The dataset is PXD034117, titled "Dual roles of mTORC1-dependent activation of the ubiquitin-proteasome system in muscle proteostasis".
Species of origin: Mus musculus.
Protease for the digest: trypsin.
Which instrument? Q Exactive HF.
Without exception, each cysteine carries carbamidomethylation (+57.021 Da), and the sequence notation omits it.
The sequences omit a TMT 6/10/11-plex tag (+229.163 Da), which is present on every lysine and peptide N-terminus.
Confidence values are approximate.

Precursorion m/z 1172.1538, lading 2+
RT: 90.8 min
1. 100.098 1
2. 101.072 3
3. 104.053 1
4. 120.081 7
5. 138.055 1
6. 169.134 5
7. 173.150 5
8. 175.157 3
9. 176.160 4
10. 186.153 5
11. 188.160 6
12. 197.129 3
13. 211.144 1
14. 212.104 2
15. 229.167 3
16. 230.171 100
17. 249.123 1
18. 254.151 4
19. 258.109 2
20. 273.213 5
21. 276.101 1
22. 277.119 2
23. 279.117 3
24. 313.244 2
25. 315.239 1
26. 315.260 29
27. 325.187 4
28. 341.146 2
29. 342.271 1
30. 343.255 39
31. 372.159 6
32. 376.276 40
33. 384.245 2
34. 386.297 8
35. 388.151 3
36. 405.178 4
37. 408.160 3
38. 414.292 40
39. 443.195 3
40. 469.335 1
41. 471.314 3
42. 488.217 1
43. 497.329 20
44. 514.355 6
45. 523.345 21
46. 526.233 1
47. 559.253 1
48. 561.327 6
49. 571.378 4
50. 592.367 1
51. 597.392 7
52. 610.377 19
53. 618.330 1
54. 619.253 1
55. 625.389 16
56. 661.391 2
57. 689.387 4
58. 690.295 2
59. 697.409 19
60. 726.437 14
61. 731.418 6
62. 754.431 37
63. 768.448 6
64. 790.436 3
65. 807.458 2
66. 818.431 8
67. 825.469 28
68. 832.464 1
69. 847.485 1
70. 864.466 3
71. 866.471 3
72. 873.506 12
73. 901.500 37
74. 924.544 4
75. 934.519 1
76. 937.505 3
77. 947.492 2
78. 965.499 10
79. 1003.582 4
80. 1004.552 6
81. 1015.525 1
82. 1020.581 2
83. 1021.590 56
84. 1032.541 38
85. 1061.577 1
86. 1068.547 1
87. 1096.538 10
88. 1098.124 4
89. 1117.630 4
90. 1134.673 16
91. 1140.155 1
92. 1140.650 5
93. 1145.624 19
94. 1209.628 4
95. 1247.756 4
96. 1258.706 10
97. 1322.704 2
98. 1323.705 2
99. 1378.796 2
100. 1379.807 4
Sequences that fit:
- LAM[Oxidation]QEFMILPVGASSFK (prob. 0.99)
PTMs: oxidation on M3
Elemental formula: C102[13C]8H177N21[15N]2O28S2
Calculated mass: 2342.2784 Da
Precursor mass error: +6.3 ppm
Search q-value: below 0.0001
Protein's organism: Mus musculus
Measured neutral mass: 2342.293 Da
Annotation: 101.07 [Imm-Q] | 104.05 [Imm-M] | 120.08 [Imm-F] | 169.13 [int. PV-28] | 197.13 [int. PV] | 211.14 [int. LP] | 230.17 [tag ion] | 249.12 [int. EF-28] | 254.15 [int. PVG] | 258.11 [int. QE] | 276.10 [int. M[Oxidation]Q] | 277.12 [int. EF] | 279.12 [int. FM] | 315.26 [a1] | 325.19 [int. PVGA] | 343.26 [b1] | 376.28 [y1] | 386.30 [a2] | 405.18 [int. QEF] | 408.16 [int. EFM] | 414.29 [b2] | 497.33 [b3-64] | 523.35 [y2] | 561.33 [b3] | 592.37 [y3-18] | 610.38 [y3] | 625.39 [b4-64] | 661.39 [a4] | 689.39 [b4] | 697.41 [y4] | 754.43 [y12-18^2] | 768.45 [y5] | 790.44 [a5] | 807.46 [y6-18] | 818.43 [b5] | 825.47 [y6] | 901.50 [b6-64] | 924.54 [y7] | 937.51 [a6] | 947.49 [b6-18] | 965.50 [b6] | 1003.58 [y8-18] | 1021.59 [y8] | 1032.54 [b7-64] | 1068.55 [a7] | 1096.54 [b7] | 1134.67 [y9] | 1140.16 [prec-64^2] | 1145.62 [b8-64] | 1209.63 [b8] | 1247.76 [y10] | 1258.71 [b9-64] | 1322.70 [b9] | 1323.71 [b9 isotope] | 1378.80 [y11] | 1379.81 [y11 isotope]